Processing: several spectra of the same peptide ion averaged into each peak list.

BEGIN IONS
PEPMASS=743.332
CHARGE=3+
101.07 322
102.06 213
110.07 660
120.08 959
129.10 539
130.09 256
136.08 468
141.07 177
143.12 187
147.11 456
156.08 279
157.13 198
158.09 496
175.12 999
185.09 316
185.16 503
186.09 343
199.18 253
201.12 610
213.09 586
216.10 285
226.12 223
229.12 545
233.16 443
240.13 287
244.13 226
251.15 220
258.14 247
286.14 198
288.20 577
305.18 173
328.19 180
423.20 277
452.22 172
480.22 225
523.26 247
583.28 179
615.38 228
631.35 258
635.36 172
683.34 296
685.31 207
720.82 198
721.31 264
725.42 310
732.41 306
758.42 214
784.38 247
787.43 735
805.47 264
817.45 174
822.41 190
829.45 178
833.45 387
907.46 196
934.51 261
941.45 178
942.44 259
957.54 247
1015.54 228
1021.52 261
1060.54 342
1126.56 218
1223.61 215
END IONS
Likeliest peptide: LHVHDENNEC[+79.9663]GIGDVVEIR
Probability correct: 0.90
Other contenders: none
Elemental formula: C89H143N28O35PS
Intensity explained: 26%
Backbone bonds with an ion: 8 of 18
Taxon: Escherichia coli
Order taken from the database: L1-H2, V3-N7, E9-C10, G11-I12, G13-D14, V15-E17
Assignments: 102.06 [E immonium], 110.07 [H immonium], 158.09 [y1-NH3], 175.12 [y1], 251.15 [b2], 286.14 [int(IGD)], 288.20 [y2], 328.19 [int(VVE)], 423.20 [b7²⁺], 480.22 [b8²⁺], 615.38 [y5], 787.43 [y7], 957.54 [y9]

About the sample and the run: The sample was sourced from Escherichia coli. The technique used to fragment the peptides was HCD.